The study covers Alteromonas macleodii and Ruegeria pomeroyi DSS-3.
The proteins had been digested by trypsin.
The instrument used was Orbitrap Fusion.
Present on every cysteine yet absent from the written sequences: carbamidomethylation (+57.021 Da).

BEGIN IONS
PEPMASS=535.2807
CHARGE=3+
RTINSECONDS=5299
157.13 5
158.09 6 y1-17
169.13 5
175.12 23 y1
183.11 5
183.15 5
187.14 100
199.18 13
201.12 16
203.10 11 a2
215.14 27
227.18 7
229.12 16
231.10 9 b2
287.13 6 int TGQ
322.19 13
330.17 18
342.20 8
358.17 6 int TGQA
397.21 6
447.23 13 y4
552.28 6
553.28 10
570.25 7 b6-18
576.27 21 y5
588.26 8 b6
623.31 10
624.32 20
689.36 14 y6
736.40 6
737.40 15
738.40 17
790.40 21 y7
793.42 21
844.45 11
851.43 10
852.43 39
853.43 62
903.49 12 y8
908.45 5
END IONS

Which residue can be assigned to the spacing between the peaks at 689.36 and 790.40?
That is a gap of 101.04, so it matches threonine (T) (residue mass 101.05).

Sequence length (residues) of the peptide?
15 amino acid residues.

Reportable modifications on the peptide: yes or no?
Modifications to report: none.

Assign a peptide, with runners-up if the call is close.
TETGQAILTLENSAR 0.99

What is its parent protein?
DUF2059 domain-containing protein (SPO1991, Q5LRX9, Ruegeria pomeroyi), residues 102 to 116.

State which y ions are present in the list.
y1, y4, y5, y6, y7 and y8.